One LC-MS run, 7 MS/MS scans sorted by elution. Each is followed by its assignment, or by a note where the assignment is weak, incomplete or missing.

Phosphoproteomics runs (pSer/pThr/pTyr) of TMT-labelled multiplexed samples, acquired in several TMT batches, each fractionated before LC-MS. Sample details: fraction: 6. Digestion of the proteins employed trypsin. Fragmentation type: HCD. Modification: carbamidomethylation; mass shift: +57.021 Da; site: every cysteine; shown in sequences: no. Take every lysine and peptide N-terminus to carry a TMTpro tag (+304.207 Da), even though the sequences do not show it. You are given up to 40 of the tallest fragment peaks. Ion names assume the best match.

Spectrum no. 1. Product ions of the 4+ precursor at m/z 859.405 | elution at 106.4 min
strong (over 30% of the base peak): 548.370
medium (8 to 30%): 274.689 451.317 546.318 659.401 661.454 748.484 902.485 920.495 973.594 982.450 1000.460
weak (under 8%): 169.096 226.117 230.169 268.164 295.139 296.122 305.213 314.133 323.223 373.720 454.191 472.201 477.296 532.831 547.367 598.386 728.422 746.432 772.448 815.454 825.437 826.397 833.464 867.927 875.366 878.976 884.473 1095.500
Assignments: y1 +K (451.317), y2 +P (548.370), y2^2 (274.689), y3 +L (661.454), y4 +S (748.484), y6 +PQ (973.594), b2 +TA (477.296), b3-H3PO4 (546.318), b4-H3PO4 (659.401), b5-H3PO4 (746.432), b5-H2O (826.397), b6-H3PO4 (833.464), b7-H3PO4 (920.495), b7-H2O (1000.460), internal-PA (169.096), internal-PQ (226.117), internal-PAV (268.164), internal-PSE-H2O (296.122), internal-PSE (314.133), tag ion (305.213)
Proposed peptides:
- TAS[+79.9663]ISSSPSEGT[+79.9663]PAVGSYGCTPQSLPK - less likely
- TAS[+79.9663]ISSSPSEGTPAVGSYGCT[+79.9663]PQSLPK - less likely
- TAS[+79.9663]ISSSPSEGTPAVGS[+79.9663]YGCTPQSLPK - less likely
- TAS[+79.9663]ISSSPS[+79.9663]EGTPAVGSYGCTPQSLPK - less likely
The peaks do not settle the modification site.

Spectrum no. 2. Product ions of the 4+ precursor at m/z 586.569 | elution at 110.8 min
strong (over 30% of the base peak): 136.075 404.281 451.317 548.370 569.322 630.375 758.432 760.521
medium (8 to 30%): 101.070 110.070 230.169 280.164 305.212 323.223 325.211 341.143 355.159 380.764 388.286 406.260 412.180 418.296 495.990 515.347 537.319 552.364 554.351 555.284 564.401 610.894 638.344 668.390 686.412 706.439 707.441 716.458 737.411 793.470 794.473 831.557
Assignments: y1 +K (451.317), y2 +P (548.370), y7^2 (555.284), b1 +V (404.281), b3 +PE (630.375), b4 +Q (758.432), internal-PEQ (355.159), imm. Q (101.070), imm. H (110.070), imm. Y (136.075), tag ion (305.212)
Proposed peptides:
- VPEQYTLVGHLSS[+79.9663]PK - about even
- VPEQYTLVGHLS[+79.9663]SPK - less likely
The peaks do not settle the modification site.

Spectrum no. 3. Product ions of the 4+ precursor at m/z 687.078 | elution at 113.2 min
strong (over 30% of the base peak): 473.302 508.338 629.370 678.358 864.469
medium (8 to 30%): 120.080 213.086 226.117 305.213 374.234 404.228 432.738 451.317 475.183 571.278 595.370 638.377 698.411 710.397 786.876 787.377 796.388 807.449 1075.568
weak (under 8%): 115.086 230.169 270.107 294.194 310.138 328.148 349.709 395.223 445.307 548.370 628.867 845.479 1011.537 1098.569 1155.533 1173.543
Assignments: y1 +K (451.317), y2 +G (508.338), y3 +S (595.370), y4 +D (710.397), y5 +P (807.449), y5^2 (404.228), y6 +G (864.469), y6^2 (432.738), y7 +F (1011.537), y8 +S (1098.569), y12^2 (786.876), b2 +S[+79.9663]V (571.278), b4 +PQ (796.388), b7 +FTE (1173.543), y5-H2O^2 (395.223), b2-H3PO4 (473.302), b4-H3PO4 (698.411), b5-H3PO4 (845.479), b7-H3PO4 (1075.568), b7-H2O (1155.533), internal-PD (213.086), internal-PQ (226.117), internal-GPD (270.107), internal-TEP-H2O (310.138), internal-TEP (328.148), internal-PTEM[+15.9949] (475.183), imm. F (120.080), tag ion (305.213), y12^2 M+1 (787.377)
Proposed peptides:
- S[+79.9663]VPQFTEPTEM[+15.9949]SFGPDSGK - almost certain
Formula: C105[13C]14H184N23[15N]4O42PS; Intensity explained: 69%; Order not fixed by the main ion series: S1-V2, P3-Q4, F5-E7, P8-M11

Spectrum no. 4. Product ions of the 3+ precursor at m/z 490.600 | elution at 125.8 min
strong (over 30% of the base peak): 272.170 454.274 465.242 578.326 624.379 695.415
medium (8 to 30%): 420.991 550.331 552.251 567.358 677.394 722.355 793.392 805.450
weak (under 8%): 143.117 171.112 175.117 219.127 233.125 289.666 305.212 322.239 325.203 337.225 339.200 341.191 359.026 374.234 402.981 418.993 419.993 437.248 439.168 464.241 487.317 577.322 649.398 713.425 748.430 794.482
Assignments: y1 +R (175.117), y2 +P (272.170), y3 +S[+79.9663] (439.168), y4 +L (552.251), y6 +GL (722.355), y7 +A (793.392), b1 +C (465.242), b2 +L (578.326), b3 +V (677.394), b4 +A (748.430), b5 +G (805.450), y3-H3PO4 (341.191), y4-H3PO4 (454.274), y5-H3PO4 (567.358), y6-H3PO4 (624.379), y7-H3PO4 (695.415), y8-H3PO4 (794.482), a1 (437.248), a2 (550.331), a3 (649.398), internal-VA-CO (143.117), internal-VA (171.112), tag ion (305.212)
Proposed peptides:
- CLVAGLLS[+79.9663]PR - almost certain
Formula: C55[13C]7H110N15[15N]2O19PS; Intensity explained: 85%; Order not fixed by the main ion series: none

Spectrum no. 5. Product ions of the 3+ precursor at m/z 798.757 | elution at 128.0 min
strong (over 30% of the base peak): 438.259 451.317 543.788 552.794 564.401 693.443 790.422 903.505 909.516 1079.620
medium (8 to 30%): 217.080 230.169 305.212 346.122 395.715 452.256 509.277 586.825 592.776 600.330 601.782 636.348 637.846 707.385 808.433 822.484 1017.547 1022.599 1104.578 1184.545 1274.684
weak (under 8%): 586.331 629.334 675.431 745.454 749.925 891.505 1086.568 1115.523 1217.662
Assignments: y1 +K (451.317), y2 +L (564.401), y3 +E (693.443), y4 +E (822.484), y5 +S (909.516), y6 +I (1022.599), y7 +G (1079.620), b3 +TTE (636.348), b4 +A (707.385), b7 +T[+79.9663]LN (1115.523), y3-H2O (675.431), y5-H2O (891.505), b5-H3PO4 (790.422), b6-H3PO4 (903.505), b7-H3PO4 (1017.547), b8-H3PO4 (1104.578), b8-H2O (1184.545), b9-H3PO4 (1217.662), b10-H3PO4 (1274.684), internal-SE (217.080), internal-SEE (346.122), tag ion (305.212)
Proposed peptides:
- TTEAT[+79.9663]LNSLGISEELK - almost certain
Formula: C88[13C]14H175N20[15N]4O38P; Intensity explained: 65%; Order not fixed by the main ion series: T1-E3, T5-N7, S8-L9

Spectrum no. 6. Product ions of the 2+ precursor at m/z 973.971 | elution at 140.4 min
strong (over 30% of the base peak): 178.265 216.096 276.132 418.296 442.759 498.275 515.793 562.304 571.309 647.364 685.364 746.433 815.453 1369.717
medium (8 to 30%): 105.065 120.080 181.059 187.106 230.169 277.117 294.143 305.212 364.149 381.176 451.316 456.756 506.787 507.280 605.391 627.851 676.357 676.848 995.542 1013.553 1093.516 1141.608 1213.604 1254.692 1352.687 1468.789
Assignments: y2 +QF (294.143), y3 +S (381.176), b1 +L (418.296), b4 +GGD (647.364), b5 +V (746.433), y2-H2O (276.132), y2-NH3 (277.117), y3-NH3 (364.149), b6-H3PO4 (815.453), b8-H3PO4 (1013.553), b8-H2O (1093.516), b9-H3PO4 (1141.608), b10-H3PO4 (1254.692), b11-H3PO4 (1369.717), b12-H3PO4 (1468.789), imm. F (120.080), tag ion (305.212)
Proposed peptides:
- LGGDVS[+79.9663]PTQIDVSQF - almost certain
Formula: C76[13C]7H133N18[15N]2O31P; Intensity explained: 42%; Order not fixed by the main ion series: G2-D4, S6-V12, Q14-F15

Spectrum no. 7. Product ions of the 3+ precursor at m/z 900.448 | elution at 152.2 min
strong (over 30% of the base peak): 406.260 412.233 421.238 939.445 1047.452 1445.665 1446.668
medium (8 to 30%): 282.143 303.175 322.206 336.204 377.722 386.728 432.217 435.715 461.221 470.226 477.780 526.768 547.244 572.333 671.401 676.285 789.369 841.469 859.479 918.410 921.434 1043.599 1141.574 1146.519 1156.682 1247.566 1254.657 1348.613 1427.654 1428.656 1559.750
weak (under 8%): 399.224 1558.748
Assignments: y3 +GAR (303.175), y4 +E (432.217), y5 +D (547.244), y6 +E (676.285), y7 +L (789.369), y8 +E (918.410), y9 +E (1047.452), y10 +V (1146.519), y11 +T (1247.566), y12 +T (1348.613), y13 +P (1445.665), y14 +L (1558.748), b1 +T (406.260), b8 (1141.574), b9 +L (1254.657), y13-H2O (1427.654), b3-H3PO4 (572.333), b4-H3PO4 (671.401), b6-H3PO4 (859.479), b6-H2O (939.445), b8-H3PO4 (1043.599), b9-H3PO4 (1156.682), internal-PTTV (399.224), y13-H2O M+1 (1428.656), y13 M+1 (1446.668), y14 M+1 (1559.750)
Proposed peptides:
- TPS[+79.9663]VTSLALPTTVEELEDEGAR - highly likely
- T[+79.9663]PSVTSLALPTTVEELEDEGAR - less likely
The peaks do not settle the modification site.
Formula: C106[13C]7H189N26[15N]2O45P; Intensity explained: 70%; Order not fixed by the main ion series: P2-A8, G20-R22